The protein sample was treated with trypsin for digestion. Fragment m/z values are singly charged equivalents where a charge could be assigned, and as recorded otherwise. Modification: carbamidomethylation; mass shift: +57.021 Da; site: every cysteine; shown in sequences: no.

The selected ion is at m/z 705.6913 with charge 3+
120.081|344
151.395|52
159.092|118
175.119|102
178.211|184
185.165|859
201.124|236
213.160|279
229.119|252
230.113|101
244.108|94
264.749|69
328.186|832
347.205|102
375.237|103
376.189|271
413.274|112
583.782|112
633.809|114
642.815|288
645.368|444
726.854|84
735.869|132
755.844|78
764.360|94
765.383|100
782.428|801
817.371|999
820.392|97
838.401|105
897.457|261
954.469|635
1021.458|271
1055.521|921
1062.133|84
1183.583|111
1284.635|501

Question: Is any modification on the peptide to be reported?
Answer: Yes. Present: deamidation on N12.

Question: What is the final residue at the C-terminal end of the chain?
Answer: Residue: arginine (R).

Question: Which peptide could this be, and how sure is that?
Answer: LVDLFGWTQTGN[+0.9840]HGQITAR - 99%

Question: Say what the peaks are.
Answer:
  1055.521 y10
  185.165 a2
  328.186 b3
  782.428 y7
  954.469 y9
  1284.635 y12
  645.368 b6
  120.081 imm. F
  642.815 y12^2+
  213.160 b2
  376.189 internal DLF
  897.457 y8
  229.119 internal DL
  201.124 internal DL-CO
  159.092 imm. W
  633.809 y12-H2O^2+
  583.782 y11-NH3^2+
  1183.583 y11
  347.205 y3
  175.119 y1
  230.113 internal TQ
  764.360 b14^2+
  244.108 internal GW
  726.854 b13-H2O^2+
  755.844 b14-NH3^2+

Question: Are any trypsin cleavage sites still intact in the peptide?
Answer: None present.

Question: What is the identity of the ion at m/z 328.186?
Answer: m/z 328.186, ion b3, the first 3 residues (LVD), charge 1+.

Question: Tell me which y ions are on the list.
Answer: y1, y3, y7, y8, y9, y10, y11 and y12.